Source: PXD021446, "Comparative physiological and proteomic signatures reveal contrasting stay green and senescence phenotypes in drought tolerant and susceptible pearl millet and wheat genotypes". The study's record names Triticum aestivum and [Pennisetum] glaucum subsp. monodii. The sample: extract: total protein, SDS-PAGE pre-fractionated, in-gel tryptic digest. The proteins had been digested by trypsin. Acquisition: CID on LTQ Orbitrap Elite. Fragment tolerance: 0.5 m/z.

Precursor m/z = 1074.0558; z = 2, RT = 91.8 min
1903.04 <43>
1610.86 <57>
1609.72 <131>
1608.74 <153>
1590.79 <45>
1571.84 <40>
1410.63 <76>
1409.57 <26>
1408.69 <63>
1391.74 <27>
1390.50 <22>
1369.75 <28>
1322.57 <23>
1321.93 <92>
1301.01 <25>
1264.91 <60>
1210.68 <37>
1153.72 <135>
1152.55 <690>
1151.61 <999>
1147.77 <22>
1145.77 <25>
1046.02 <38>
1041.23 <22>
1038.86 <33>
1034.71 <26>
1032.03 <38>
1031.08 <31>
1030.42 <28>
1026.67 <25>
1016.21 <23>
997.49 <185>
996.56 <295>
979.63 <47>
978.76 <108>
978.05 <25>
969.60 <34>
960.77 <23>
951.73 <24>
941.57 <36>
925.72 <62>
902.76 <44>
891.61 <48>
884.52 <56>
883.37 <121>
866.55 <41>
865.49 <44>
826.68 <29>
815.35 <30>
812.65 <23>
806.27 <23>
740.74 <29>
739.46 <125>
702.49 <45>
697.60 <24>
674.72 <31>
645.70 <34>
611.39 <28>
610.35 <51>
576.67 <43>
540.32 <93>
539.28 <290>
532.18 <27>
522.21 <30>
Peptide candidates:
1. AIDYLYSGIPESVEAPPVAR	confident
PTMs: none | Molecular formula: C98H151N23O31 | Monoisotopic mass: 2146.0946 Da | Precursor error: +1.1 ppm | Bonds covered: 6 of 19 | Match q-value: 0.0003 | Neutral mass: 2146.097 Da
Peak assignments: [(539.28, "y5+"), (610.35, "y6+ +A"), (1151.61, "y11+"), (1321.93, "y13+ +GI"), (1571.84, "y15+ +YS"), (883.37, "b8+"), (996.56, "b9+ +I"), (1608.74, "b15+"), (522.21, "y5-NH3+"), (865.49, "b8-H2O+"), (1590.79, "b15-H2O+"), (739.46, "y7+ or b6+"), (540.32, "y5+ isotope"), (884.52, "b8+ isotope"), (997.49, "b9+ isotope"), (1152.55, "y11+ isotope"), (1609.72, "b15+ isotope")]